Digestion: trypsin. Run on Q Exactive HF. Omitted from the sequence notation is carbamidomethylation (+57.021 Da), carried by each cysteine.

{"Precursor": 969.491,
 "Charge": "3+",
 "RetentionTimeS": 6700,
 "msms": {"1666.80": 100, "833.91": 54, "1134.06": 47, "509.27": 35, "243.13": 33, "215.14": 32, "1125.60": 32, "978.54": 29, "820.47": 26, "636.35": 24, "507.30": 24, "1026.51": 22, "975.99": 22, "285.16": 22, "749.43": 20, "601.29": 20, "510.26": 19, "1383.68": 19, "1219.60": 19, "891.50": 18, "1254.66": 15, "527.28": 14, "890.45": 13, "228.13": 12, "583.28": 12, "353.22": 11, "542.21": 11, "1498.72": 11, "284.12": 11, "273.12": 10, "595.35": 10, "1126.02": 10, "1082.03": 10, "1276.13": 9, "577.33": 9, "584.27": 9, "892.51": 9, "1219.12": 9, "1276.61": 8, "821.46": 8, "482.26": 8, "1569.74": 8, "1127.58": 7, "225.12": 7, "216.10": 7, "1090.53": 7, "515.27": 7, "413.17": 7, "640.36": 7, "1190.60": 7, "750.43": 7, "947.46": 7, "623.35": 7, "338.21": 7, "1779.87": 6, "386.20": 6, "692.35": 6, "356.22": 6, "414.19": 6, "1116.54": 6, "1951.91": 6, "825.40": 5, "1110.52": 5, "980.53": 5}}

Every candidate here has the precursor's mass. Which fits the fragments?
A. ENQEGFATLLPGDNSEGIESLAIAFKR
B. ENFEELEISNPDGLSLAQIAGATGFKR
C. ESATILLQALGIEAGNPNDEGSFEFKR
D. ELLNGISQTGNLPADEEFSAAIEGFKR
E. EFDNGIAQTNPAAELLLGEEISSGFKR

Chosen: D (ELLNGISQTGNLPADEEFSAAIEGFKR).

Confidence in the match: 99%
Fragment annotation: {"215.14": "a2+", "216.10": "SQ internal", "225.12": "b2-H2O+", "228.13": "LN internal", "243.13": "b2+", "273.12": "TGN internal", "284.12": "PAD internal", "285.16": "LNG internal", "338.21": "b3-H2O+", "356.22": "b3+", "386.20": "GISQ internal", "413.17": "PADE internal", "507.30": "y4+", "509.27": "b5-H2O+", "510.26": "b5-NH3+", "527.28": "b5+", "542.21": "PADEE internal", "623.35": "b6-NH3+", "636.35": "y5+", "640.36": "b6+", "692.35": "y12++", "749.43": "y6+", "820.47": "y7+", "825.40": "y15-NH3++", "833.91": "y15++", "890.45": "y16++", "891.50": "y8+", "947.46": "y17++", "975.99": "y18++", "978.54": "y9+", "1026.51": "y19++", "1082.03": "y20-NH3++", "1090.53": "y20++", "1110.52": "b11-NH3+", "1125.60": "y10+", "1127.58": "b11+", "1134.06": "y21++", "1190.60": "y22++", "1219.12": "y23++", "1254.66": "y11+", "1276.13": "y24++", "1383.68": "y12+", "1498.72": "y13+", "1569.74": "y14+", "1666.80": "y15+", "1779.87": "y16+"}